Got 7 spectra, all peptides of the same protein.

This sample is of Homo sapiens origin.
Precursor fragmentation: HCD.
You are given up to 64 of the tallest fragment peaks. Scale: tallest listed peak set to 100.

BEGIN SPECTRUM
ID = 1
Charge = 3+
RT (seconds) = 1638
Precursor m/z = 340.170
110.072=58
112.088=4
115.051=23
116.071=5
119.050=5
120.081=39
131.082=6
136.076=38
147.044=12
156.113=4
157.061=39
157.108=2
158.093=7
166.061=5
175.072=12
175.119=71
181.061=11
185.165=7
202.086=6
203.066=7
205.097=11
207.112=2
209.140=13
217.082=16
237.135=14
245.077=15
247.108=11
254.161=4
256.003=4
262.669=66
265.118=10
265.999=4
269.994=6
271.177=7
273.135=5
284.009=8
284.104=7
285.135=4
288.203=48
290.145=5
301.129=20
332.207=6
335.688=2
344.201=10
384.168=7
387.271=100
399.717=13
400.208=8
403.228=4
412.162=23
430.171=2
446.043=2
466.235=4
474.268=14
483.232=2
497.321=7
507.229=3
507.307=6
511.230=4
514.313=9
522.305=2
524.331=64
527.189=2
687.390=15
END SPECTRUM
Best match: SDEYHVIR - 99%
Fragment assignments: 387.271 (y3), 175.119 (y1), 262.669 (y4++), 524.331 (y4), 110.072 (Imm-H), 288.203 (y2), 136.076 (Imm-Y), 412.162 (EYH-H2O internal), 301.129 (YH internal), 217.082 (DE-CO internal), 687.390 (y5), 245.077 (DE internal), 237.135 (HV internal), 209.140 (HV-CO internal), 399.717 (y6-H2O++), 175.072 (a2), 344.201 (y5++), 400.208 (y6-NH3++), 158.093 (y1-NH3), 271.177 (y2-NH3), 203.066 (b2), 507.307 (y4-NH3), 273.135 (YH-CO internal), 112.088 (Imm-R-NH3), 466.235 (y7++), 430.171 (EYH internal), 157.108 (y1-H2O), 335.688 (y5-NH3++)

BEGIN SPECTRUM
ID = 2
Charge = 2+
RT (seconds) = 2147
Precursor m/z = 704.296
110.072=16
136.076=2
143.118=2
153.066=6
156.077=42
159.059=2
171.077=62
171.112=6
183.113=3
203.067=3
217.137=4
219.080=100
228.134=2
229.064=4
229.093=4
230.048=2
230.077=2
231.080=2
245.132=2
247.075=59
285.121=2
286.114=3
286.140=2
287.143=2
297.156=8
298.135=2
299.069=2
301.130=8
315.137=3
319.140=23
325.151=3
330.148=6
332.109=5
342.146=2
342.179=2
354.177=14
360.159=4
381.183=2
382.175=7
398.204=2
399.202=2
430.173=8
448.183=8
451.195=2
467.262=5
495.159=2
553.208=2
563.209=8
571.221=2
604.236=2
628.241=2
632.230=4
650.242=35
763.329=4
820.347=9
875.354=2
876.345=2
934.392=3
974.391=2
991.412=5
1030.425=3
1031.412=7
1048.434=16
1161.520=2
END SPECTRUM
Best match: DMLGGNGISDEYH - 99%
Fragment assignments: 219.080 (a2), 247.075 (b2), 156.077 (y1), 650.242 (y5), 319.140 (y2), 1048.434 (y10), 110.072 (Imm-H), 820.347 (y7), 448.183 (y3), 430.173 (y3-H2O), 563.209 (y4), 301.130 (y2-H2O), 1031.412 (y10-NH3), 171.112 (LG internal), 991.412 (y9), 332.109 (SDE internal), 763.329 (y6), 217.137 (ML-CO internal), 229.064 (b2-H2O), 360.159 (b3), 632.230 (y5-H2O), 229.093 (GGN internal), 934.392 (y8), 286.114 (GGNG internal), 1030.425 (y10-H2O), 203.067 (SD internal), 228.134 (LGG internal), 143.118 (LG-CO internal), 342.146 (b3-H2O), 342.179 (LGGN internal), 1161.520 (y11), 628.241 (b7-NH3), 571.221 (b6-NH3), 974.391 (y9-NH3), 136.076 (Imm-Y), 245.132 (ML internal)

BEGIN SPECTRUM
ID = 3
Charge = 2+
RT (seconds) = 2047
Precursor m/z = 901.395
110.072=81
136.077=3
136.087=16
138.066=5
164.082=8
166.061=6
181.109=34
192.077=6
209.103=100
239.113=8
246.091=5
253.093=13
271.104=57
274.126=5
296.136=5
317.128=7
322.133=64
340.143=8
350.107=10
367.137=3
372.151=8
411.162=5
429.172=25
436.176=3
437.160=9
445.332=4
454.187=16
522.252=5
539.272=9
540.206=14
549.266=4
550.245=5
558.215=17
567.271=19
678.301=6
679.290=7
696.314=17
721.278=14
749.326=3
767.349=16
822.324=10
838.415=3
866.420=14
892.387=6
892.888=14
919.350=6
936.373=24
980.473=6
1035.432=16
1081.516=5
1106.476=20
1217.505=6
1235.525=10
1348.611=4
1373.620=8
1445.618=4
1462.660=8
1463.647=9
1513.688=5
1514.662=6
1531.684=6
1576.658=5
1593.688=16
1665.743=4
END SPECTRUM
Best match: HAMNLEAVNTYEGTHD - 99%
Fragment assignments: 209.103 (b2), 110.072 (Imm-H), 322.133 (b3-H2O), 271.104 (y2), 181.109 (a2), 429.172 (y4), 936.373 (y8), 1106.476 (y10), 567.271 (b5), 696.314 (b6), 558.215 (y5), 454.187 (b4), 1593.688 (y14), 767.349 (b7), 1035.432 (y9), 540.206 (y5-H2O), 721.278 (y6), 892.888 (parent-NH3++), 866.420 (b8), 253.093 (y2-H2O), 1235.525 (y11), 822.324 (y7), 539.272 (a5), 437.160 (b4-NH3), 1462.660 (y13), 340.143 (b3), 239.113 (TH internal), 372.151 (y3), 1373.620 (b12), 317.128 (AMN internal), 679.290 (b6-NH3), 1531.684 (b14), 678.301 (b6-H2O), 980.473 (b9), 919.350 (y8-NH3), 1217.505 (y11-H2O), 892.387 (parent-H2O++), 1514.662 (b14-NH3), 550.245 (b5-NH3), 411.162 (y4-H2O), 1576.658 (y14-NH3), 1081.516 (b10), 1513.688 (b14-H2O), 296.136 (GTH internal), 246.091 (MN internal), 1348.611 (y12), 1445.618 (y13-NH3), 549.266 (b5-H2O), 136.077 (Imm-Y), 436.176 (b4-H2O)

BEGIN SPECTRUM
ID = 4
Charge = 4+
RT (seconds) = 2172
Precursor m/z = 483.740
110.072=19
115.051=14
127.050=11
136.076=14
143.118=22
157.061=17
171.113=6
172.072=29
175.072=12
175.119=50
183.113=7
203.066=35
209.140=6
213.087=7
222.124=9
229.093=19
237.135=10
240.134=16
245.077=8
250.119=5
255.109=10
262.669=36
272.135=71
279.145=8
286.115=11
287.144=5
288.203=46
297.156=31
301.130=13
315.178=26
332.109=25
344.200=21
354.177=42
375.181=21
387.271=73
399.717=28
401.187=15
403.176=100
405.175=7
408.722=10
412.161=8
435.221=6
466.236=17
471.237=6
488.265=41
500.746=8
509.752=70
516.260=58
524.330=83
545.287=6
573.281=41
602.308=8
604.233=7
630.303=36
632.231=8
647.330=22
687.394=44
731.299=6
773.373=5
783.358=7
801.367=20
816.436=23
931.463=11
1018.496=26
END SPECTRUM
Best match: RDMLGGNGISDEYHVIR - 99%
Fragment assignments: 403.176 (b3), 524.330 (y4), 387.271 (y3), 272.135 (b2), 509.752 (y8++), 516.260 (b4), 175.119 (y1), 288.203 (y2), 687.394 (y5), 573.281 (b5), 488.265 (a4), 630.303 (b6), 262.669 (y4++), 203.066 (SD internal), 172.072 (GN internal), 399.717 (y6-H2O++), 1018.496 (y8), 332.109 (SDE internal), 816.436 (y6), 143.118 (LG-CO internal), 375.181 (a3), 344.200 (y5++), 801.367 (b8), 229.093 (GGN internal), 110.072 (Imm-H), 466.236 (y7++), 401.187 (b8++), 115.051 (GG internal), 136.076 (Imm-Y), 301.130 (YH internal), 175.072 (SD-CO internal), 931.463 (y7), 286.115 (GGNG internal), 255.109 (b2-NH3), 237.135 (HV internal), 408.722 (y6++), 602.308 (a6), 500.746 (y8-H2O++), 245.077 (DE internal), 783.358 (b8-H2O), 209.140 (HV-CO internal), 171.113 (LG internal), 545.287 (a5), 287.144 (b5++), 773.373 (a8), 250.119 (b4-NH3++)

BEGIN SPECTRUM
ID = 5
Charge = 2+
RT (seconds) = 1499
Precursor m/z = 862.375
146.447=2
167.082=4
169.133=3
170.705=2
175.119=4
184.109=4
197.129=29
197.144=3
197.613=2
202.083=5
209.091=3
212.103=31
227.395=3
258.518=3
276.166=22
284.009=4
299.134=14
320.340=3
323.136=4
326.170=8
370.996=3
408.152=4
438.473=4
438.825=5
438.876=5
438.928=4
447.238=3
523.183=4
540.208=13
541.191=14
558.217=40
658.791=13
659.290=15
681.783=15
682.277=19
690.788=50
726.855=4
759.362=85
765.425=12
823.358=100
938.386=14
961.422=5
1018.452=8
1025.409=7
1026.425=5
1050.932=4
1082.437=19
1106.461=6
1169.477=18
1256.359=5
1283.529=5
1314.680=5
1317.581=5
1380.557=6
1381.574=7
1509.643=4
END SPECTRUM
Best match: LTEPNSGSDPSSM[+15.9949]ETR - 99%
Fragment assignments: 823.358 (y7), 759.362 (y7-CH4SO), 690.788 (y13++), 558.217 (PNSGSD internal), 212.103 (PN internal), 197.129 (b2-H2O), 276.166 (y2), 682.277 (y13-NH3++), 1082.437 (y10), 1169.477 (y11), 659.290 (y13-CH4SO++ M+1), 681.783 (y13-H2O++), 938.386 (y8), 299.134 (PNS internal), 658.791 (y13-CH4SO++), 326.170 (b3-H2O), 1025.409 (y9), 1380.557 (y13), 1283.529 (y12), 961.422 (y9-CH4SO), 202.083 (NS internal), 184.109 (PN-CO internal), 175.119 (y1)

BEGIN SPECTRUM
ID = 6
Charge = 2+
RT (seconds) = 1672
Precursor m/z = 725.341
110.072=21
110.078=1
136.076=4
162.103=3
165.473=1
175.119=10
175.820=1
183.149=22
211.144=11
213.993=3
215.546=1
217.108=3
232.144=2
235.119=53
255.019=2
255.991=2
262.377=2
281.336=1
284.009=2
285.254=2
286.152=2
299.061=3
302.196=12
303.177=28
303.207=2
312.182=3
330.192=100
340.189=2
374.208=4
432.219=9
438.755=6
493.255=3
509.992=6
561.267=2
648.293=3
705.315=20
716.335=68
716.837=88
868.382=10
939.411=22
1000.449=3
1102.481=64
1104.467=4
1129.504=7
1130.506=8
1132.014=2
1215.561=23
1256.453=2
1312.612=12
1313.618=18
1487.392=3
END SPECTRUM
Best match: HPIYAYGSEEQR - 99%
Fragment assignments: 330.192 (b3-H2O), 716.837 (parent-NH3++), 716.335 (parent-H2O++), 1102.481 (y9), 235.119 (b2), 303.177 (y2), 1215.561 (y10), 939.411 (y8), 183.149 (PI-CO internal), 110.072 (Imm-H), 705.315 (y6), 1313.618 (y11 M+1), 1312.612 (y11), 211.144 (PI internal), 175.119 (y1), 868.382 (y7), 432.219 (y3), 1130.506 (b10-H2O M+1), 1129.504 (b10-H2O), 374.208 (PIY internal), 136.076 (Imm-Y), 1000.449 (b9-H2O), 217.108 (b2-H2O), 493.255 (b4-H2O), 648.293 (y5), 286.152 (y2-NH3), 561.267 (y4)

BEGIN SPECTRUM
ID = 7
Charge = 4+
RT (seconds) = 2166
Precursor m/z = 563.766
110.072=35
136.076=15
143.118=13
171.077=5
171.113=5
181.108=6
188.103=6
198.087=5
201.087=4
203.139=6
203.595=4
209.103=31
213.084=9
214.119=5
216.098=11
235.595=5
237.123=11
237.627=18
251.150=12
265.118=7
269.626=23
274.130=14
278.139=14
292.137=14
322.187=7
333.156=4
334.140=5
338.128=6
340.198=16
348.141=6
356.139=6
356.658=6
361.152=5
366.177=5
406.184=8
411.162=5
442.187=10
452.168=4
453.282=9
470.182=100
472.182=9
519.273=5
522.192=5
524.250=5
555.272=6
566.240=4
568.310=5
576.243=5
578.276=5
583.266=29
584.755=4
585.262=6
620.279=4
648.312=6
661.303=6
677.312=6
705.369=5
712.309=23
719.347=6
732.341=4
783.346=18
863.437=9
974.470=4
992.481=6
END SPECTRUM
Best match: HAM[+15.9949]NLEAVNTYEGTHDIHAL - 99%
Fragment assignments: 470.182 (b4), 110.072 (Imm-H), 209.103 (b2), 583.266 (b5), 712.309 (b6), 783.346 (b7), 340.198 (y3), 136.076 (Imm-Y), 292.137 (b5++), 143.118 (AV-CO internal), 251.150 (IH internal), 237.123 (TY-CO internal), 216.098 (NT internal), 442.187 (a4), 863.437 (y8), 453.282 (y4), 406.184 (b4-CH4SO), 265.118 (TY internal), 322.187 (y3-H2O), 356.139 (b3), 348.141 (b6-NH3++), 555.272 (a5), 203.139 (y2), 648.312 (b6-CH4SO), 356.658 (b6++), 188.103 (NT-CO internal), 181.108 (a2), 338.128 (b3-H2O), 992.481 (y9), 677.312 (y12-NH3++), 719.347 (b7-CH4SO), 198.087 (NT-H2O internal), 578.276 (y10++), 411.162 (GTHD internal), 214.119 (VN internal), 705.369 (y6), 235.595 (b4++), 366.177 (HDI internal), 171.113 (AV internal), 568.310 (y5), 974.470 (y9-H2O), 452.168 (b4-H2O), 566.240 (b5-NH3), 201.087 (EA internal)

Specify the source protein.
Glutaryl-CoA dehydrogenase, mitochondrial (GCDH, Q92947).

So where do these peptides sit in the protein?
HPIYAYGSEEQR (150-161), LTEPNSGSDPSSMETR (179-194), RDMLGGNGISDEYHVIR (386-402), DMLGGNGISDEYH (387-399), SDEYHVIR (395-402), HAMNLEAVNTYEGTHD (403-418), HAMNLEAVNTYEGTHDIHAL (403-422).

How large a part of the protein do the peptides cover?
They cover 65 of 438 residues (15%).